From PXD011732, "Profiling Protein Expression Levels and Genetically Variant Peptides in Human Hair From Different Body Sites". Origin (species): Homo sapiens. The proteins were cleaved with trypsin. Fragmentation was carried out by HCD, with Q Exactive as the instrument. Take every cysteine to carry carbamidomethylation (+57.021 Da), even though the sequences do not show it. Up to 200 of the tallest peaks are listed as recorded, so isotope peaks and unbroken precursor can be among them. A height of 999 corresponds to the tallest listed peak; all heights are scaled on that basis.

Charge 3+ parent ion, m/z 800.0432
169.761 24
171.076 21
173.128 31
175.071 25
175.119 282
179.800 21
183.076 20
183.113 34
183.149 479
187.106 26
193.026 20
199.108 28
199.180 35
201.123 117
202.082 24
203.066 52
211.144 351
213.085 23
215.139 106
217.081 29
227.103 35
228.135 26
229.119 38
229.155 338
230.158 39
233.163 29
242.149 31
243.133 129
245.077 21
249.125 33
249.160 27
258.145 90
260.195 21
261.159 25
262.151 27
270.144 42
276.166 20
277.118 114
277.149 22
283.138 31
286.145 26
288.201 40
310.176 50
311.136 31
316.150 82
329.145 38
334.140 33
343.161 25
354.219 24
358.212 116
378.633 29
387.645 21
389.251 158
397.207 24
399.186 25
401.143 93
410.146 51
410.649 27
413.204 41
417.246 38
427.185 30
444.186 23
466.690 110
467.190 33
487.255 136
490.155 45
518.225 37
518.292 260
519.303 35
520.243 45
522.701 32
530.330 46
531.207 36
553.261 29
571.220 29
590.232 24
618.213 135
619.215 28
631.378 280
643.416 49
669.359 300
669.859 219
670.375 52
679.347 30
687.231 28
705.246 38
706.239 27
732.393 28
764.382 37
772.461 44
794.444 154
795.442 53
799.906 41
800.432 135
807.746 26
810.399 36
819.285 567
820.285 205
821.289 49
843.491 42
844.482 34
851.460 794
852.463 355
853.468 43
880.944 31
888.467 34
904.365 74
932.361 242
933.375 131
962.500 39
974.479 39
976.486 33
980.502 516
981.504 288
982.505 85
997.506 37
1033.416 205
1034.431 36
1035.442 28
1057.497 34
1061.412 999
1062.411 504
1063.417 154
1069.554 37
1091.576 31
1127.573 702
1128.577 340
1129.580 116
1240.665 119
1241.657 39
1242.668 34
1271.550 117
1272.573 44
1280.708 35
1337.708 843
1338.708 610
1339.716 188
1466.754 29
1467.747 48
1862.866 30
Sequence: no peptide assigned
Measured neutral mass: 2397.108 Da